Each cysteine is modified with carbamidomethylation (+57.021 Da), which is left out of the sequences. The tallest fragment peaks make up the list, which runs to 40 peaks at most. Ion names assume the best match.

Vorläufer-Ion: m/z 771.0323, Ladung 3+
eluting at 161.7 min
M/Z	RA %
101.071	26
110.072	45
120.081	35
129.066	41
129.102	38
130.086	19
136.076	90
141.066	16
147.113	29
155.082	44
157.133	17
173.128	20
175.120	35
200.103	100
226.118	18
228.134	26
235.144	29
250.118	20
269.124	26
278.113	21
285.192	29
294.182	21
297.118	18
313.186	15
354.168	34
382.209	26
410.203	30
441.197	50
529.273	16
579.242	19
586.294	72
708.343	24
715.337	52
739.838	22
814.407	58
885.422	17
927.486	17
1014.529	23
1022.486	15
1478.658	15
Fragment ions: 147.113 -> y(1) +K, 294.182 -> y(2) +F, 885.422 -> y(7), 1022.486 -> y(8) +H, 739.838 -> y(14)²⁺, 129.066 -> b(2) +AG, 200.103 -> b(3) +A, 313.186 -> b(4) +L, 129.102 -> y(1)-H2O, 130.086 -> y(1)-NH3, 269.124 -> y(4)-NH3²⁺, 708.343 -> y(6)-CH4SO, 410.203 -> b(5)-NH3, 101.071 -> a(2), 285.192 -> a(4), 155.082 -> int(GP), 228.134 -> int(LN), 250.118 -> int(NY-CO), 278.113 -> int(NY), 110.072 -> imm(H), 120.081 -> imm(F), 136.076 -> imm(Y)
Rank 1: AGALNYGSVGPGSSAHLAM[Oxidation]EMFK
Chance of being right: 80%
Competing matches: AGALNYGSVGPGSSAHLAMEM[Oxidation]FK (prob. 10%)
Source protein: Tripartite tricarboxylate transporter family receptor (L490_0023, A0ABR4RIW2); Location: 158-180; Organism: Bordetella bronchiseptica; Precursor neutral mass: 2310.075 Da

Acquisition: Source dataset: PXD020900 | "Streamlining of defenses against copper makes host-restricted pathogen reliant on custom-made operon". Sample: Bordetella bronchiseptica. Experimental condition: material: cells; medium: Stainer-Scholte medium. The digest was prepared with trypsin. Acquisition was done on Q Exactive.